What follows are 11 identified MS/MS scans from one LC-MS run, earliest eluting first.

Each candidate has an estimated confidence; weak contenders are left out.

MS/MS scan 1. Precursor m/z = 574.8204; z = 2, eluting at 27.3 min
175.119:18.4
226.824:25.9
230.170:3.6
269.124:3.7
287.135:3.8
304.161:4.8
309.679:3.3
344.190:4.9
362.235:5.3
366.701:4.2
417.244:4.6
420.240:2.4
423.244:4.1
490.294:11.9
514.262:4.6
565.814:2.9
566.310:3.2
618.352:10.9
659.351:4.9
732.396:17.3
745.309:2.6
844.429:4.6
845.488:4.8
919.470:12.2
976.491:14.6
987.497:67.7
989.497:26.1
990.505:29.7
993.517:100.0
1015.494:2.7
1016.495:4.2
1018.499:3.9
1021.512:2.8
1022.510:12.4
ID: [TMTpro]-GQQNLER
Confidence in the match: 0.99
Molecular formula: C41[13C]7H82N14[15N]2O16
Calculated monoisotopic mass: 1147.6270 Da
Cleavages seen: 6 of 6
Measured neutral mass: 1147.626 Da
Stretches of unproven order: none
Explained peaks:
ion	m/z
y1+	175.119
y2-NH3+	287.135
y2+	304.161
b1+	362.235
y3+	417.244
b2+	490.294
y4-NH3+	514.262
precursor-H2O++	565.814
precursor-NH3++	566.310
b3+	618.352
y5+	659.351
b4+	732.396

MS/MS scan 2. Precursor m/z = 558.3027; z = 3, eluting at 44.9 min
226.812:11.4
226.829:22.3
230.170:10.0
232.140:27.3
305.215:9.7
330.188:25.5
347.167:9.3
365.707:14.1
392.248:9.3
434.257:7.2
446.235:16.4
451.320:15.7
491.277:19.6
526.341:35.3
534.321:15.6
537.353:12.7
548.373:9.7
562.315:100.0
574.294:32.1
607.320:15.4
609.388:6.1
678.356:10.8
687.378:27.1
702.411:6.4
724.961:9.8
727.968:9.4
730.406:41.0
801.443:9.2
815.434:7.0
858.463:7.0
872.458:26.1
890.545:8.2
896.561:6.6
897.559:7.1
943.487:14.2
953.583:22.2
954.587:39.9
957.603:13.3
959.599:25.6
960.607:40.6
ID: [TMTpro]-EGAPAAGQIQVDGR
Confidence in the match: 0.99
Molecular formula: C64[13C]7H118N20[15N]2O24
Calculated monoisotopic mass: 1671.8865 Da
Cleavages seen: 11 of 13
Measured neutral mass: 1671.886 Da
Stretches of unproven order: P4-A5, G13-R14
Explained peaks:
ion	m/z
y2+	232.140
tag ion	305.215
y3+	347.167
b1+	434.257
y4+	446.235
b2+	491.277
a3+	534.321
b3+	562.315
y5+	574.294
y6+	687.378
a5+	702.411
b5+	730.406
b6+	801.443
y7+	815.434
b7+	858.463
y8+	872.458
y9+	943.487

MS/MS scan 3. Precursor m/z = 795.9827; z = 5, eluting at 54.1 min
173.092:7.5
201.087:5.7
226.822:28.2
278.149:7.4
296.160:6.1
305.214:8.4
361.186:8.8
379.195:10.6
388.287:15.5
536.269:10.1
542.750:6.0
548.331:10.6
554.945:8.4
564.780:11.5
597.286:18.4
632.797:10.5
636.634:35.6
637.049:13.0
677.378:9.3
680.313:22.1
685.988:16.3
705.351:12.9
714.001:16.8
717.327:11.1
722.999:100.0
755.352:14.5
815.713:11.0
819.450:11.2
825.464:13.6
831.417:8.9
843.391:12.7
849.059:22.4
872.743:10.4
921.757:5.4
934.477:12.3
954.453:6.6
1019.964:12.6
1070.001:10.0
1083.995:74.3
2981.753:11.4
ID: [TMTpro]-SAAAVDDHGPTTPHMDMQPPTTAEASTEDK[TMTpro]TAS
Confidence in the match: 0.90
Molecular formula: C153[13C]14H265N41[15N]4O62S2
Calculated monoisotopic mass: 3974.8759 Da
Cleavages seen: 11 of 32
Measured neutral mass: 3974.877 Da
Stretches of unproven order: S1-D6, P10-H14, M15-D16, P20-E24, A25-E28, D29-S33
Explained peaks:
ion	m/z
int. TA	173.092
int. AE	201.087
int. PPT-H2O	278.149
int. PPT	296.160
tag ion	305.214
b8++	536.269
int. DK[TMTpro]	548.331
b9++	564.780
int. PPTTAE	597.286
b16+++	636.634
int. EDK[TMTpro]	677.378
b17+++	680.313
b12-H2O++	705.351
b18+++	722.999
b19+++	755.352
b6+	819.450
y5+	825.464
b14++	831.417
b24+++	921.757
b7+	934.477
b16++	954.453
b17++	1019.964
b18++	1083.995

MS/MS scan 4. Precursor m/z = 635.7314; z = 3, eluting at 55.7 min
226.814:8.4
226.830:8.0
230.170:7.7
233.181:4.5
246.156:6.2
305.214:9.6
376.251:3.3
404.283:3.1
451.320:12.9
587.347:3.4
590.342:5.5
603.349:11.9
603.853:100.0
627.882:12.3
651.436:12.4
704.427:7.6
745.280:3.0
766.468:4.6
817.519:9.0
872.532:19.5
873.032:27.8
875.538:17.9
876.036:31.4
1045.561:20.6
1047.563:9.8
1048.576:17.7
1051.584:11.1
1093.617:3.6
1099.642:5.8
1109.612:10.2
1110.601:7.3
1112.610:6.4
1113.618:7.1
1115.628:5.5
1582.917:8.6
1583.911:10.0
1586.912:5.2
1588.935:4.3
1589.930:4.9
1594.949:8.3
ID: [TMTpro]-STTK[TMTpro]LDSIK[TMTpro]
Confidence in the match: 0.90
Molecular formula: C66[13C]21H152N14[15N]6O25
Calculated monoisotopic mass: 1904.1764 Da
Cleavages seen: 3 of 8
Measured neutral mass: 1904.172 Da
Stretches of unproven order: S1-L5, S7-I8
Explained peaks:
ion	m/z
tag ion	305.214
y1+	451.320
b6++	627.882
y3+	651.436
y4+	766.468

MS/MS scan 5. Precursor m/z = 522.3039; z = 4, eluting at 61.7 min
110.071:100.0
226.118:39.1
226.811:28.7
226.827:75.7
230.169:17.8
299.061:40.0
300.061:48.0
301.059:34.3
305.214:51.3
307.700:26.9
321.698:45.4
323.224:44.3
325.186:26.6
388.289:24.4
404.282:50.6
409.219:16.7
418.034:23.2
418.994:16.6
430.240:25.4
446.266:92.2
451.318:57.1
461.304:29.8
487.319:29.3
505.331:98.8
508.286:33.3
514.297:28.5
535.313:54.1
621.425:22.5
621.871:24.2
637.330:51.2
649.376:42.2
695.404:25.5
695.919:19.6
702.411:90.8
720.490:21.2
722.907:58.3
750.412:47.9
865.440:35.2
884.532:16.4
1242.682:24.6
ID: [TMTpro]-VTHFK[TMTpro]DIEVYAR
Confidence in the match: 0.99
Molecular formula: C84[13C]14H154N20[15N]4O25
Calculated monoisotopic mass: 2085.1868 Da
Cleavages seen: 9 of 11
Measured neutral mass: 2085.186 Da
Stretches of unproven order: Y10-R12
Explained peaks:
ion	m/z
H immonium	110.071
tag ion	305.214
b3++	321.698
b1+	404.282
y3+	409.219
b6+++	446.266
b2-H2O+	487.319
b2+	505.331
y4+	508.286
y5+	637.330
y8++	649.376
int. FK[TMTpro]D	695.404
y9++	722.907
y6+	750.412
y7+	865.440

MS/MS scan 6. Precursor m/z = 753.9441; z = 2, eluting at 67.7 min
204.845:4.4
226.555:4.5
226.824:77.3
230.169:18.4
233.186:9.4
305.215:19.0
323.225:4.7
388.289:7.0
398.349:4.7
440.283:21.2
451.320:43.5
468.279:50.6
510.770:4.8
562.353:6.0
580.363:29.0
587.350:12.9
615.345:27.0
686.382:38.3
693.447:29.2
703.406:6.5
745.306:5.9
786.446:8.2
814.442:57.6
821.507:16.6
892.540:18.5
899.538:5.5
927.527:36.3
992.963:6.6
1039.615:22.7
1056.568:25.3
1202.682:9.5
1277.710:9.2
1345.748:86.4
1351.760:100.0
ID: [TMTpro]-YFAQIEK[TMTpro]
Confidence in the match: 0.99
Molecular formula: C59[13C]14H113N11[15N]4O18
Calculated monoisotopic mass: 1505.8739 Da
Cleavages seen: 6 of 6
Measured neutral mass: 1505.874 Da
Stretches of unproven order: none
Explained peaks:
ion	m/z
tag ion	305.215
a1+	440.283
y1+	451.320
b1+	468.279
y2-H2O+	562.353
y2+	580.363
a2+	587.350
b2+	615.345
b3+	686.382
y3+	693.447
a4+	786.446
b4+	814.442
y4+	821.507
y5+	892.540
a5+	899.538
b5+	927.527
y6+	1039.615
b6+	1056.568

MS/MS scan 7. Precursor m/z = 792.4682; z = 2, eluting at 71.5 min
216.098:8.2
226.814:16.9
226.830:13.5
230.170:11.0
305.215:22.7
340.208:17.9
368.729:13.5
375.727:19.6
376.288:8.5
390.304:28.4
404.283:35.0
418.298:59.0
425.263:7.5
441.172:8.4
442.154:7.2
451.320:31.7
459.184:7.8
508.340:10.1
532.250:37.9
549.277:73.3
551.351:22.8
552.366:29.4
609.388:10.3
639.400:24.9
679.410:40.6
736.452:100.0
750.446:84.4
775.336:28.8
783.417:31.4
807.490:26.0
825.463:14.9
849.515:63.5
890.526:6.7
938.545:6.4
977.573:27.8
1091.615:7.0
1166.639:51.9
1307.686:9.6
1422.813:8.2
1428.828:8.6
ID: [TMTpro]-IPMISETGK[TMTpro]
Confidence in the match: 0.99
Molecular formula: C58[13C]14H124N12[15N]4O20S
Calculated monoisotopic mass: 1582.9250 Da
Cleavages seen: 6 of 8
Measured neutral mass: 1582.922 Da
Stretches of unproven order: P2-M3, S5-E6
Explained peaks:
ion	m/z
tag ion	305.215
a1+	390.304
b1+	418.298
y1+	451.320
y2+	508.340
y3+	609.388
y5+	825.463
y6+	938.545
y8+	1166.639

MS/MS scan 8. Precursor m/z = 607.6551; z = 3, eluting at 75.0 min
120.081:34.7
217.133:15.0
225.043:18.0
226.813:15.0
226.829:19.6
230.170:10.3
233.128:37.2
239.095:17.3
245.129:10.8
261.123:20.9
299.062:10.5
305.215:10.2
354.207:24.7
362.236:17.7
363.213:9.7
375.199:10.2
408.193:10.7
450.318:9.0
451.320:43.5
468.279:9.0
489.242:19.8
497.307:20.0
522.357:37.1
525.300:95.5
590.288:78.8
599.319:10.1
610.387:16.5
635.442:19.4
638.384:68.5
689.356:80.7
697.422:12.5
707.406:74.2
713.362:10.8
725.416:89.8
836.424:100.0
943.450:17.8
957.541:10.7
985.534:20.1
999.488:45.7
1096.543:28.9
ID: [TMTpro]-GYLSPYFVTNAER
Confidence in the match: 0.99
Molecular formula: C78[13C]7H126N18[15N]2O24
Calculated monoisotopic mass: 1819.9429 Da
Cleavages seen: 10 of 12
Measured neutral mass: 1819.943 Da
Stretches of unproven order: A11-R13
Explained peaks:
ion	m/z
F immonium	120.081
int. PY-CO	233.128
int. PY	261.123
tag ion	305.215
b1+	362.236
y3+	375.199
int. PYF	408.193
y4+	489.242
a2+	497.307
b2+	525.300
y5+	590.288
a3+	610.387
b3+	638.384
y6+	689.356
a4+	697.422
b4-H2O+	707.406
b4+	725.416
y7+	836.424
a6+	957.541
b6+	985.534
y8+	999.488
y9+	1096.543

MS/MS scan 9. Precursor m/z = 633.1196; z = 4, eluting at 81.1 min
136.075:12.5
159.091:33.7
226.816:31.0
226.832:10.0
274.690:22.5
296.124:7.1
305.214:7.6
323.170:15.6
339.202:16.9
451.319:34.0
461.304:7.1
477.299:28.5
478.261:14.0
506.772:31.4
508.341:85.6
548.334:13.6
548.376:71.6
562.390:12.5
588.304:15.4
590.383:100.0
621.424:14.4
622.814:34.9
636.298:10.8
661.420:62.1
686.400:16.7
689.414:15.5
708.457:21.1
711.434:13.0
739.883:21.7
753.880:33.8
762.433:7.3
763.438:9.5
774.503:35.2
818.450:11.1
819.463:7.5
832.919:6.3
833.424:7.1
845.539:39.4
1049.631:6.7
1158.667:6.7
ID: [TMTpro]-VGSILAPSEPGPAPLQYPK[TMTpro]
Confidence in the match: 0.99
Molecular formula: C105[13C]14H191N23[15N]4O32
Calculated monoisotopic mass: 2528.4500 Da
Cleavages seen: 10 of 18
Measured neutral mass: 2528.449 Da
Stretches of unproven order: V1-G2, P7-E9, P10-A13, P14-Q16
Explained peaks:
ion	m/z
Y immonium	136.075
y2++	274.690
tag ion	305.214
int. PGPA	323.170
int. PLQ	339.202
y1+	451.319
b2+	461.304
b3+	548.334
y2+	548.376
b4+	661.420
y10++	686.400
y3+	711.434
b5+	774.503
b6+	845.539
y6+	1049.631
b9+	1158.667

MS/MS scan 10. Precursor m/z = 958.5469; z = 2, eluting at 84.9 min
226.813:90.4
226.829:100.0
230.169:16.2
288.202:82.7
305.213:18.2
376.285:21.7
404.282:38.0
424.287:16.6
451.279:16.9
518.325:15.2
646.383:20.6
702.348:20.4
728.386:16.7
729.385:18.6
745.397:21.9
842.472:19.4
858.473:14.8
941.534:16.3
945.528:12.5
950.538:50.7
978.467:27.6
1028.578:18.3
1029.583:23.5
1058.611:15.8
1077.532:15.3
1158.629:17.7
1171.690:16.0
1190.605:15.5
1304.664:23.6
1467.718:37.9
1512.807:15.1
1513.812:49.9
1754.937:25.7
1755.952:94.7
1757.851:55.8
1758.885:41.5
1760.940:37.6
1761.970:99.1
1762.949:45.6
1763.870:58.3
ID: [TMTpro]-VNQLEGIISQINQR
Confidence in the match: 0.99
Molecular formula: C76[13C]7H143N23[15N]2O26
Calculated monoisotopic mass: 1915.0812 Da
Cleavages seen: 7 of 13
Measured neutral mass: 1915.079 Da
Stretches of unproven order: L4-E5, S9-R14
Explained peaks:
ion	m/z
tag ion	305.213
a1+	376.285
b1+	404.282
b2+	518.325
b3+	646.383
y6+	745.397
y7+	858.473
b6+	945.528
y9+	1028.578
y9+ isotope	1029.583
b7+	1058.611
b8+	1171.690
y13+	1512.807

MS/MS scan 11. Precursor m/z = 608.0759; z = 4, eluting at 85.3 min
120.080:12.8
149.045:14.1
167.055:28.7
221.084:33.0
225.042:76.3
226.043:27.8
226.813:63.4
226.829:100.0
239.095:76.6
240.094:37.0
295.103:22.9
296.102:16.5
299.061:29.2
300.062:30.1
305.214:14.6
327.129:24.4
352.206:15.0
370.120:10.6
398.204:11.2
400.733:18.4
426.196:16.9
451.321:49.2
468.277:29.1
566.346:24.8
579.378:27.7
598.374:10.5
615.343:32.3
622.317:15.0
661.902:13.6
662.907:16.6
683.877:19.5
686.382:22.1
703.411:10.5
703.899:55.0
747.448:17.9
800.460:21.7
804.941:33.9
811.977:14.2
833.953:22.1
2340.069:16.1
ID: [TMTpro]-YFAPDGEFVLWPHDK[TMTpro]
Confidence in the match: 0.99
Molecular formula: C105[13C]14H167N21[15N]4O29
Calculated monoisotopic mass: 2428.2713 Da
Cleavages seen: 7 of 14
Measured neutral mass: 2428.274 Da
Stretches of unproven order: P4-W11
Explained peaks:
ion	m/z
F immonium	120.080
tag ion	305.214
y3++	352.206
y4++	400.733
y1+	451.321
b1+	468.277
y2+	566.346
b2+	615.343
b3+	686.382
y3+	703.411
y4+	800.460

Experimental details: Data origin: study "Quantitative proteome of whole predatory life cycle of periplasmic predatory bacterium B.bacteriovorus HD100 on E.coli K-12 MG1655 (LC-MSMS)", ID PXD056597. The biological material was derived from Bdellovibrio bacteriovorus HD100. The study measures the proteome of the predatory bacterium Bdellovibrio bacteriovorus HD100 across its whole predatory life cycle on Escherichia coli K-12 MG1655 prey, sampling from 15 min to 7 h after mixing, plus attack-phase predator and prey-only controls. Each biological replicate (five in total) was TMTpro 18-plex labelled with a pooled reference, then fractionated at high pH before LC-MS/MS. Proteolytic enzyme: trypsin. Source instrument: Orbitrap Fusion Lumos.